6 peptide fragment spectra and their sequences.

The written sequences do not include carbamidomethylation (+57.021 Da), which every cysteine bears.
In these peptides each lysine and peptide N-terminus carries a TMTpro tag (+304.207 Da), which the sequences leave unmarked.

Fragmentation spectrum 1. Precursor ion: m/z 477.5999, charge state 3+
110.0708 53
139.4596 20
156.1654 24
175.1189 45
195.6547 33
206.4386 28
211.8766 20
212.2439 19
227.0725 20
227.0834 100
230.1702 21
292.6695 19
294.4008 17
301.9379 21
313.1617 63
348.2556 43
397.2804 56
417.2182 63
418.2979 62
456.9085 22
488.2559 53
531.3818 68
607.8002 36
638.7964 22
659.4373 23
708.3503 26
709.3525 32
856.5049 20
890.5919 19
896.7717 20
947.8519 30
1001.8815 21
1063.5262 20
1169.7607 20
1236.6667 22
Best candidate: ILQM(ox)HANQR
How sure: very high, 99%
Peak annotations:
110.0708  immonium H
175.1189  y1
313.1617  y5 2+
417.2182  y3
418.2979  b1
488.2559  y4
531.3818  b2
659.4373  b3
708.3503  y6-CH4SO

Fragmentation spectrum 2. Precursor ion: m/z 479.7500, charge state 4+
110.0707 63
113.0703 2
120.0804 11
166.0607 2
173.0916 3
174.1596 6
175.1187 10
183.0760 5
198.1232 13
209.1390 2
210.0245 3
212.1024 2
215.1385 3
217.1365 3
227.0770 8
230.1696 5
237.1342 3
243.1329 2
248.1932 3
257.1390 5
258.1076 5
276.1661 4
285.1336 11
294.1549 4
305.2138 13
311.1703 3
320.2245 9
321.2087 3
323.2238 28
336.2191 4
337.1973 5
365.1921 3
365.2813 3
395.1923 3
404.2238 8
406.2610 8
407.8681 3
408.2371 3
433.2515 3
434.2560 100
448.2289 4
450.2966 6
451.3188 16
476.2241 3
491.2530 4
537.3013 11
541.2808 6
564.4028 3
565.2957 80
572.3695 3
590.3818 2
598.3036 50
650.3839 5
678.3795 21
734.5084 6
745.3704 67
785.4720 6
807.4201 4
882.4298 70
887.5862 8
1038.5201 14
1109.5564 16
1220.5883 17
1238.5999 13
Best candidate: EMLEAGVHFGHQTR
How sure: very high, 99%
Peak annotations:
110.0707  immonium H
120.0804  immonium F
175.1187  y1
209.1390  int(VH-CO)
215.1385  int(LE-CO)
237.1342  int(VH)
243.1329  int(LE)
257.1390  int(HF-CO)
258.1076  int(EAG)
276.1661  y2
285.1336  int(HF)
294.1549  int(GVH)
305.2138  tag ion
365.1921  int(AGVH)
404.2238  y3
406.2610  a1
434.2560  b1
491.2530  y8 2+
537.3013  a2
541.2808  y4
565.2957  b2
598.3036  y5
650.3839  a3
678.3795  b3
745.3704  y6
807.4201  b4
882.4298  y7
1038.5201  y9
1109.5564  y10
1220.5883  y11-H2O
1238.5999  y11

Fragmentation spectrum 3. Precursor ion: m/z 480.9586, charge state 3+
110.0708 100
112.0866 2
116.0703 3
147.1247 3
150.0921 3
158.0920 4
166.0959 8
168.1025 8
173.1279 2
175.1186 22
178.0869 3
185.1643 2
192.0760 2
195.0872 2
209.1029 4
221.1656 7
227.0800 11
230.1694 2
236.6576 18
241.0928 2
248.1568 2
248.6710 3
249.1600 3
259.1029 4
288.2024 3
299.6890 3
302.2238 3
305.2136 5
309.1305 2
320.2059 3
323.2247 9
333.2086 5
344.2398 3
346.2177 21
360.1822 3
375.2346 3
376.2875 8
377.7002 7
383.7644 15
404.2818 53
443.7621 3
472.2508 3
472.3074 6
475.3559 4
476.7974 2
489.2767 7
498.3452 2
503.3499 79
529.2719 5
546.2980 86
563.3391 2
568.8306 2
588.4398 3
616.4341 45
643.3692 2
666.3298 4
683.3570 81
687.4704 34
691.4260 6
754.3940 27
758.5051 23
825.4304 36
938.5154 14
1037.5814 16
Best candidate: VVIAAHGNSIR
How sure: very high, 99%
Peak annotations:
110.0708  immonium H
112.0866  immonium R-NH3
158.0920  y1-NH3
175.1186  y1
195.0872  int(HG)
209.1029  int(AH)
241.0928  int(GNS-H2O)
259.1029  int(GNS)
288.2024  y2
305.2136  tag ion
309.1305  int(HGN)
375.2346  y3
376.2875  a1
377.7002  y7 2+
404.2818  b1
472.2508  y4-NH3
475.3559  a2
476.7974  b7 2+
489.2767  y4
503.3499  b2
529.2719  y5-NH3
546.2980  y5
588.4398  a3
616.4341  b3
666.3298  y6-NH3
683.3570  y6
687.4704  b4
754.3940  y7
758.5051  b5
825.4304  y8
938.5154  y9
1037.5814  y10

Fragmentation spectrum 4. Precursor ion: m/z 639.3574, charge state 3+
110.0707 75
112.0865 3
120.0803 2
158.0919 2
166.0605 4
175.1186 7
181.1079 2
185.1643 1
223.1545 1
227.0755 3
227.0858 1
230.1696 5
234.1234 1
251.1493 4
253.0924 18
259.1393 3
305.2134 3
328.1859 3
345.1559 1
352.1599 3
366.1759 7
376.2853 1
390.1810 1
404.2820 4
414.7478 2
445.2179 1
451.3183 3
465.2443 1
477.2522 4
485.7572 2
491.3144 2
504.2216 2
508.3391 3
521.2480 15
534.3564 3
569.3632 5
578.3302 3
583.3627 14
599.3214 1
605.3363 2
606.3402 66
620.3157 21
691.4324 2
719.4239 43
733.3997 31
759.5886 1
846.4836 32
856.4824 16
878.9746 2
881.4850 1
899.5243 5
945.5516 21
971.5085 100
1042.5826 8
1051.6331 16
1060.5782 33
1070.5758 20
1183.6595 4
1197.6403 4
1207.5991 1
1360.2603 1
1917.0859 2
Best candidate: VSDIHDVILVGGMTR
How sure: very high, 99%
Peak annotations:
110.0707  immonium H
112.0865  immonium R-NH3
158.0919  y1-NH3
175.1186  y1
223.1545  int(IH-CO)
251.1493  int(IH)
253.0924  int(HD)
259.1393  y2-NH3
305.2134  tag ion
328.1859  int(DVI)
345.1559  int(VGGM)
352.1599  int(HDV)
366.1759  int(DIH)
376.2853  a1
390.1810  y3-NH3
404.2820  b1
465.2443  int(IHDV)
477.2522  b6-H2O 2+
491.3144  b2
504.2216  y5-NH3
521.2480  y5
599.3214  y11 2+
606.3402  b3
620.3157  y6
691.4324  a4
719.4239  b4
733.3997  y7
846.4836  y8
856.4824  b5
945.5516  y9
971.5085  b6
1042.5826  a7
1060.5782  y10
1070.5758  b7
1183.6595  b8
1197.6403  y11

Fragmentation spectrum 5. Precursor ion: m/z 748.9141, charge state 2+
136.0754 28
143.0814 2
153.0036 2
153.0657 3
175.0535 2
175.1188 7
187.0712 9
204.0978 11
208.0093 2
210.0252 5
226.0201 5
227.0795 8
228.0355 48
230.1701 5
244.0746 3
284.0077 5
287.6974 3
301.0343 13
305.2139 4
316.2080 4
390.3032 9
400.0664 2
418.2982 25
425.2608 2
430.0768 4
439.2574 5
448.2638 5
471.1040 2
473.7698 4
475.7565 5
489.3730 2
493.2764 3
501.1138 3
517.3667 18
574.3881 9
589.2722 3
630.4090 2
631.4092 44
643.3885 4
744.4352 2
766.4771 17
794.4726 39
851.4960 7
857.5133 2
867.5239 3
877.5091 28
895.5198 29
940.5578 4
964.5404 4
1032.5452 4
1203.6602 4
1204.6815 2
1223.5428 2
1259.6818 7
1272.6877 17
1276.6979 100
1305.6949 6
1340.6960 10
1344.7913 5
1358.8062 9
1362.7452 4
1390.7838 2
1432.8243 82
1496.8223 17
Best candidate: GMM(ox)LTGGGALLR
How sure: high, 90%
Peak annotations:
175.1188  y1
305.2139  tag ion
493.2764  b2
643.3885  y7
744.4352  y8
857.5133  y9
940.5578  y10-CH4SO
1032.5452  b9-CH4SO
1496.8223  parent

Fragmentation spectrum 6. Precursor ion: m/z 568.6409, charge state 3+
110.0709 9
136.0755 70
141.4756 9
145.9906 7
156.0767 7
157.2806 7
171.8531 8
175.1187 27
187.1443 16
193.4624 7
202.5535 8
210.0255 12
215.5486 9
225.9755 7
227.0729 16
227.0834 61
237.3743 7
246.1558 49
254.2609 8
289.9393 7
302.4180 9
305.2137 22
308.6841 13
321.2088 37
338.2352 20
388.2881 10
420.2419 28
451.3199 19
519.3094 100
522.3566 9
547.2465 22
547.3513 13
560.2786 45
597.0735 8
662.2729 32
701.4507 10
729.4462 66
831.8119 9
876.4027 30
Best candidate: DVPLVTIDGEDAR
How sure: very high, 99%
Peak annotations:
175.1187  y1
246.1558  y2
305.2137  tag ion
420.2419  b1
519.3094  b2
547.2465  y5
662.2729  y6
701.4507  a4
729.4462  b4
876.4027  y8

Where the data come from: Cleavage enzyme: trypsin. Instrument: Orbitrap Exploris 480. Processing: isotope clusters collapsed and converted to charge 1; other peaks left as measured.